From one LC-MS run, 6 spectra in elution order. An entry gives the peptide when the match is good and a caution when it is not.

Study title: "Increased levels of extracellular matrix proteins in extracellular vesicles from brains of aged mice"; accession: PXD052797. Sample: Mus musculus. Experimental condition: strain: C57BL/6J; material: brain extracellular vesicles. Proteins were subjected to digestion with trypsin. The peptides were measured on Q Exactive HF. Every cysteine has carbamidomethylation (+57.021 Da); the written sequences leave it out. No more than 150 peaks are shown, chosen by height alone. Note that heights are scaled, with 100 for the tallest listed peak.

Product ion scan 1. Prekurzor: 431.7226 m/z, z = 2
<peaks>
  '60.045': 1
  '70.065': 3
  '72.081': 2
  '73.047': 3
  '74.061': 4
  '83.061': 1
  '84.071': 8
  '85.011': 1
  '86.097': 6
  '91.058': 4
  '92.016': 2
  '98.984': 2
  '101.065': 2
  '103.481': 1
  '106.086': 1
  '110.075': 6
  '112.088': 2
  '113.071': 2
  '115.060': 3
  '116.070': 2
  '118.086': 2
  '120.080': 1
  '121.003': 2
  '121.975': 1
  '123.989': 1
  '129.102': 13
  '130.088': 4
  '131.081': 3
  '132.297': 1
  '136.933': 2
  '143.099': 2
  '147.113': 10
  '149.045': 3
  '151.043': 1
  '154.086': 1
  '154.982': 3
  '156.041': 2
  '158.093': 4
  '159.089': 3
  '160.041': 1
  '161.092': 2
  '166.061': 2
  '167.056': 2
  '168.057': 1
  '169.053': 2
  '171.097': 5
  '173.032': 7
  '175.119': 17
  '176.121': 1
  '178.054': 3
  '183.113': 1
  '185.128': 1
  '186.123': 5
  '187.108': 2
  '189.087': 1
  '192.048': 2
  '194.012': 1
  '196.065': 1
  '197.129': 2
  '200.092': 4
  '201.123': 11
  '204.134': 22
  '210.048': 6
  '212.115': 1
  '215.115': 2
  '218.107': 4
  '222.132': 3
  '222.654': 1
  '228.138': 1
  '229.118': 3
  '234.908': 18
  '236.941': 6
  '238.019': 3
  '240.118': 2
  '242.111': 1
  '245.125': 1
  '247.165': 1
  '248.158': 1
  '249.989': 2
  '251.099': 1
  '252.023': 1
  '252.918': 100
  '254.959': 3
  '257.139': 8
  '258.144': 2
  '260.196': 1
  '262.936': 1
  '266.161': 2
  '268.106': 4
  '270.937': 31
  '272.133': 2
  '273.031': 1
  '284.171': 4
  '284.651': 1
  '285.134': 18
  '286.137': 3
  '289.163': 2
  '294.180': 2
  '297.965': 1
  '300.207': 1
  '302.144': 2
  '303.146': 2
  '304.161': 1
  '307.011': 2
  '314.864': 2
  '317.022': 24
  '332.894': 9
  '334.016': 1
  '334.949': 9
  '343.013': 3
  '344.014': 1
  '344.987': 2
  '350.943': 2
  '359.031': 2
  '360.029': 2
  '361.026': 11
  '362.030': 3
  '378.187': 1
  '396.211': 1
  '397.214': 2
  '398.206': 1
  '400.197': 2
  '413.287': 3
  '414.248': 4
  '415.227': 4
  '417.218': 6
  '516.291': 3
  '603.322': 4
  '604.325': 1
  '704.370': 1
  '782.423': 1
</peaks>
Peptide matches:
#1 ASTSVQNR - 90%
Annotated peaks: y1 = 175.12, y3 = 417.22, y1-NH3 = 158.09, y5 = 603.32, Imm-T = 74.06, y4 = 516.29, a2 = 131.08, Imm-V = 72.08, y2 = 289.16, Imm-R-NH3 = 112.09, y2-NH3 = 272.13, y3-NH3 = 400.20, y7(2+) = 396.21, y1 iso1 = 176.12, Imm-S = 60.05, y5 iso1 = 604.33, y6 = 704.37, b3-H2O = 242.11

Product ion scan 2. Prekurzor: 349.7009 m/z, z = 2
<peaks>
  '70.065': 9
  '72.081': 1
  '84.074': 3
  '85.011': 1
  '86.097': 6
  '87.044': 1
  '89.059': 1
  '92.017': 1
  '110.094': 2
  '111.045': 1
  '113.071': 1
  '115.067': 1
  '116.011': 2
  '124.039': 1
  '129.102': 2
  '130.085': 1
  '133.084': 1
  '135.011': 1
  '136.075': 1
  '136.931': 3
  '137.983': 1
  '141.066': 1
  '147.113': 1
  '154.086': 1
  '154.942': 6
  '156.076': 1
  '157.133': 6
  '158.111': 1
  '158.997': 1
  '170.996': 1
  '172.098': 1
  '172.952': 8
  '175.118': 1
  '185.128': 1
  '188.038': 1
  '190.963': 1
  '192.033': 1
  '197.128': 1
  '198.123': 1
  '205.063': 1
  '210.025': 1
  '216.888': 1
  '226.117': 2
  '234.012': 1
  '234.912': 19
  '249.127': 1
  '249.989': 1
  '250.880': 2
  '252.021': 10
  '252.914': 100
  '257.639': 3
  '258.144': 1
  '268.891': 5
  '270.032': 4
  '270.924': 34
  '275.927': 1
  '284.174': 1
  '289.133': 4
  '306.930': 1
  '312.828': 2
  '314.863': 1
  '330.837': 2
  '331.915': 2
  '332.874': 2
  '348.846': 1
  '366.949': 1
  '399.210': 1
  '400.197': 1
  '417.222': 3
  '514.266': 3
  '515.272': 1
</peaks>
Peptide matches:
#1 AIPQGGR - 90%
Annotated peaks: Imm-P = 70.07, a2 = 157.13, Imm-L/I = 86.10, y4 = 417.22, y5(2+) = 257.64, y5 = 514.27, y1 = 175.12, y4-NH3 = 400.20, y5(2+) iso1 = 258.14, b2 = 185.13, y5-NH3(2+) = 249.13, y4-H2O = 399.21, y5 iso1 = 515.27

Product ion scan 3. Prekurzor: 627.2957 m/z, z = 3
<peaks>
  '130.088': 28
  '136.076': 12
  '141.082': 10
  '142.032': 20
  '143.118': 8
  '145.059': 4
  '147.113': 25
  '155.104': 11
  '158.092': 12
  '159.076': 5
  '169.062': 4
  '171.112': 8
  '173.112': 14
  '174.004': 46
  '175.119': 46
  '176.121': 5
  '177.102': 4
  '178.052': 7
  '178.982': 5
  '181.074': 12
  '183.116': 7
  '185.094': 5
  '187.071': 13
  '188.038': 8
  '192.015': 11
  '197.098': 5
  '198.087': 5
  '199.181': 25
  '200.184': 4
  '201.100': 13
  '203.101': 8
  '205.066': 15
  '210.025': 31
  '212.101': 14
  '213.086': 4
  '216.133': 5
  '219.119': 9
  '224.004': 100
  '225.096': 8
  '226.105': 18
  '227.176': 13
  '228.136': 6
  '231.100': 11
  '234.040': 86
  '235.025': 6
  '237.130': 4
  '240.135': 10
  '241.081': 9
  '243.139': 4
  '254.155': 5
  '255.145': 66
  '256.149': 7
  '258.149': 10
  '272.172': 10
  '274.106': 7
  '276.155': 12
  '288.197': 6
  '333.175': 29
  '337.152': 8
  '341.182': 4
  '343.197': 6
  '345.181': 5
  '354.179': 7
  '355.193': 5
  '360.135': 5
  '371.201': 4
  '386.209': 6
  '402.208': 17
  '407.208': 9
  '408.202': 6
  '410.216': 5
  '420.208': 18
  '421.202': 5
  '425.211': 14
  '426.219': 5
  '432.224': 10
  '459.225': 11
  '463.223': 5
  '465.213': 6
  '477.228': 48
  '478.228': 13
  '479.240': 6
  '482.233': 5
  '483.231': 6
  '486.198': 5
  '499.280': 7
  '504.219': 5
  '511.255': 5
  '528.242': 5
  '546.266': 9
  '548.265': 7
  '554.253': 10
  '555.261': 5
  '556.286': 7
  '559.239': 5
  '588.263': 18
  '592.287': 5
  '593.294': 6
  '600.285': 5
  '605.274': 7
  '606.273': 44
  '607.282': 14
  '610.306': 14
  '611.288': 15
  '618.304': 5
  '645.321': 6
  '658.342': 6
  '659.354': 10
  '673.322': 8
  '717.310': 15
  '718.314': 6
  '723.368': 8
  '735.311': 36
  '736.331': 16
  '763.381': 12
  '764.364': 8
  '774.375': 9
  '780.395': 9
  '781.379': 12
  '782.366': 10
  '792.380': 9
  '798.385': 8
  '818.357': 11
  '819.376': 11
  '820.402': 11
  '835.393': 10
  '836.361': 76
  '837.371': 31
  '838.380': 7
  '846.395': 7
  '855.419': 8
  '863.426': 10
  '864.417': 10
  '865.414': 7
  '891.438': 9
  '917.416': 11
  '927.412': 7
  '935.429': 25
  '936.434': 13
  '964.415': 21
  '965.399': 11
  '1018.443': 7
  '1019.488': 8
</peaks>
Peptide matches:
#1 QNKAEGLGM(ox)VTEEGSGEK - 99%
Annotated peaks: y8 = 836.36, y5 = 477.23, y6 = 606.27, y7 = 735.31, y8 iso1 = 837.37, y3 = 333.18, y1-NH3 = 130.09, y1 = 147.11, y9 = 935.43, y4 = 420.21, y6-H2O = 588.26, y7-H2O = 717.31, b6-NH3 = 611.29, b4-NH3 = 425.21, y6 iso1 = 607.28, y5 iso1 = 478.23, y9 iso1 = 936.43, y2 = 276.16, b8-NH3 = 781.38, y5-H2O = 459.23, y9-H2O = 917.42, y8-H2O = 818.36, y16(2+) = 819.38, b5-NH3 = 554.25, y2-H2O = 258.15, b8-H2O = 780.40, b2-H2O = 225.10, b7-H2O = 723.37, y8 iso2 = 838.38, b3-NH3 = 354.18, y7-H2O iso1 = 718.31, b5-NH3 iso1 = 555.26, b3-H2O(2+) = 177.10, b3 = 371.20

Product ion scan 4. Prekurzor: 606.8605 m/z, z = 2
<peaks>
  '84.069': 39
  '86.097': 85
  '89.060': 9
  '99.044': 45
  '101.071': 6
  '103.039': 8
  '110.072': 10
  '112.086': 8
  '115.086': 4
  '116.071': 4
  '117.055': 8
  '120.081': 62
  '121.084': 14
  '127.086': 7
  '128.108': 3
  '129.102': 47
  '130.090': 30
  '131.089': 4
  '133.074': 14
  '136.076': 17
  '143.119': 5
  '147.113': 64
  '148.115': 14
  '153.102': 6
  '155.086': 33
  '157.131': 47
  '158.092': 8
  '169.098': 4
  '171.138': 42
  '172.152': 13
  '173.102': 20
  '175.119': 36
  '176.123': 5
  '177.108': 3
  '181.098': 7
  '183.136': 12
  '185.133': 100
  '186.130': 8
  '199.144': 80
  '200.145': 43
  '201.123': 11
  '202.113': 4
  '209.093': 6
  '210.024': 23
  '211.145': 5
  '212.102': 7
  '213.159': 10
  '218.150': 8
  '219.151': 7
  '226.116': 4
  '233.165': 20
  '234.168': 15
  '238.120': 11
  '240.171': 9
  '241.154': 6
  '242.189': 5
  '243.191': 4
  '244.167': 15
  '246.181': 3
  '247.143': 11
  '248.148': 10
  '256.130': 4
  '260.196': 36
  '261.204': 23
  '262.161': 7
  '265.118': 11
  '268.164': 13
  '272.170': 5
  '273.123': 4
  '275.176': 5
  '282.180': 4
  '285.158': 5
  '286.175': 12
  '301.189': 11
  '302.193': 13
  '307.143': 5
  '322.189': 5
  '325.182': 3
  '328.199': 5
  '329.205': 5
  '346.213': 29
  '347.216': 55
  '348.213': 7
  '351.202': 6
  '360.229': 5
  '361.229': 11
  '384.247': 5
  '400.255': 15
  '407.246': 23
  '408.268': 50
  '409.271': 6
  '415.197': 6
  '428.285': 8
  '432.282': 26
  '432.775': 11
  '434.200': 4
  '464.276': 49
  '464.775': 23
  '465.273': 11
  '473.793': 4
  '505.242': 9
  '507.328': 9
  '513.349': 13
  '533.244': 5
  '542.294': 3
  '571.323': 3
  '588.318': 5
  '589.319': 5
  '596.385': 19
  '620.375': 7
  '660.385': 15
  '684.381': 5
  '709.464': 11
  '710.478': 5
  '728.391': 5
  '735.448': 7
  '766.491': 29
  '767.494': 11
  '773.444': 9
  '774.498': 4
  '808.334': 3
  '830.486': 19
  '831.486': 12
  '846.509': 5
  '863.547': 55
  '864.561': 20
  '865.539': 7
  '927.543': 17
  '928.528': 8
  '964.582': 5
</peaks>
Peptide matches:
#1 LATPGLM(ox)IRPK - 99%
Annotated peaks: Imm-L/I = 86.10, y1 = 147.11, y8-CH4SO = 863.55, y8(2+) = 464.28, y1-H2O = 129.10, a2 = 157.13, y7-CH4SO = 766.49, y8(2+) iso1 = 464.78, y5-CH4SO = 596.39, y7 = 830.49, y8 = 927.54, y2 = 244.17, y5 = 660.39, y1 iso1 = 148.12, y4 = 513.35, b3-H2O = 268.16, b3 = 286.18, y7 iso1 = 831.49, y7-CH4SO iso1 = 767.49, y8(2+) iso2 = 465.27, Imm-R-NH3 = 112.09

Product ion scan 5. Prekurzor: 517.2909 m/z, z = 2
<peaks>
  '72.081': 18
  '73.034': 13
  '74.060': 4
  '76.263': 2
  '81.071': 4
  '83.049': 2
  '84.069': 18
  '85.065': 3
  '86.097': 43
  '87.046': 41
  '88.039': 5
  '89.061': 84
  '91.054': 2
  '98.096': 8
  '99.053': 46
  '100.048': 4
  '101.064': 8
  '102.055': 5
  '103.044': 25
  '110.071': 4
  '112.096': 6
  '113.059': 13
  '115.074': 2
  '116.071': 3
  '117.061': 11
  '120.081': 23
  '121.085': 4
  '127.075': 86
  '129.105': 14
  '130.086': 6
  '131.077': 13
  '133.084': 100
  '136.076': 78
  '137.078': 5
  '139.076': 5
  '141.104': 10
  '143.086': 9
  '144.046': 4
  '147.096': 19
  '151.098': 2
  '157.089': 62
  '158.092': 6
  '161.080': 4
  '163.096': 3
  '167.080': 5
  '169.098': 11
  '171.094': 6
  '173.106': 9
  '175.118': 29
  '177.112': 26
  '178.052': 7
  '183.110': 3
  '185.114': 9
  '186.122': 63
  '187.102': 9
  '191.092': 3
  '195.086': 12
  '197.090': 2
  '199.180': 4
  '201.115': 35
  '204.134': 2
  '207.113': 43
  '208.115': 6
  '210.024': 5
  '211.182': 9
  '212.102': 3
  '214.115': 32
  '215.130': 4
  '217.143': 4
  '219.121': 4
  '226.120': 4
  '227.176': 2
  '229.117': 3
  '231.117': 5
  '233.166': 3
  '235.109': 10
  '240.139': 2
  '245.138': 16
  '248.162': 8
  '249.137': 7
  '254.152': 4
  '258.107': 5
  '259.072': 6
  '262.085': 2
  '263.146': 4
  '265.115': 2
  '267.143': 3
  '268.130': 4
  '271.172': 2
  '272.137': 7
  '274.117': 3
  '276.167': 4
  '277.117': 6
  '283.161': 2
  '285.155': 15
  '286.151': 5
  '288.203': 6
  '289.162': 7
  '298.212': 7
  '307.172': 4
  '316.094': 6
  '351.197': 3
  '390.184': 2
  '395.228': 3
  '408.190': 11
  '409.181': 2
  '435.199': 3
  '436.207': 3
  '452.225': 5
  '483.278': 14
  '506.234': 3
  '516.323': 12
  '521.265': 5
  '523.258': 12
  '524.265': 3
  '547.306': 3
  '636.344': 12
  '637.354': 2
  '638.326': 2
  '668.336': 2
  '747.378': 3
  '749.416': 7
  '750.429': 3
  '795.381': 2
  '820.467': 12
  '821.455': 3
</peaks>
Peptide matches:
#1 NVALLAYNR - 99%
Annotated peaks: Imm-Y = 136.08, a2 = 186.12, Imm-L/I = 86.10, b2 = 214.12, y1 = 175.12, Imm-V = 72.08, b3 = 285.16, y4 = 523.26, y7 = 820.47, y5 = 636.34, ALL internal = 298.21, y2 = 289.16, y6 = 749.42, y2-NH3 = 272.14, y3 = 452.23, Imm-Y iso1 = 137.08, b3-NH3 = 268.13, y3-NH3 = 435.20, b3-H2O = 267.14, y4 iso1 = 524.27, y4-NH3 = 506.23, b2-NH3 = 197.09

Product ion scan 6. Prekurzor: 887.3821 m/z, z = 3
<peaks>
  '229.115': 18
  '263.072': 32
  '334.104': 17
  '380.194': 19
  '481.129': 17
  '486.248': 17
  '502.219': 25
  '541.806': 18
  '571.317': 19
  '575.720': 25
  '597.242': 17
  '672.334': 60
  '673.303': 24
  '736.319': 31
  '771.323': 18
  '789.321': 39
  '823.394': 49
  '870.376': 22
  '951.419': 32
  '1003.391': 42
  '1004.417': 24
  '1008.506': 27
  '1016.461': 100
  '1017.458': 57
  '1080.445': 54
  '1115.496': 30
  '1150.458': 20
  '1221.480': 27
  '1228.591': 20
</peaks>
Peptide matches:
#1 ELHDMFMDMAM(ox)LVESQGEM(ox)IDR - 65%
#2 ELHDM(ox)FMDMAMLVESQGEM(ox)IDR - 15%
The doubt is over which residue is modified.
Annotated peaks for the leading candidate: y9-CH4SO = 1016.46, y6-CH4SO = 672.33, y9-CH4SO iso1 = 1017.46, y9 = 1080.45, y8 = 951.42, y6 = 736.32, b10 = 1221.48, b9(2+) = 575.72, y15-NH3(2+) = 870.38, b9 = 1150.46, b3 = 380.19, GEM(ox) internal = 334.10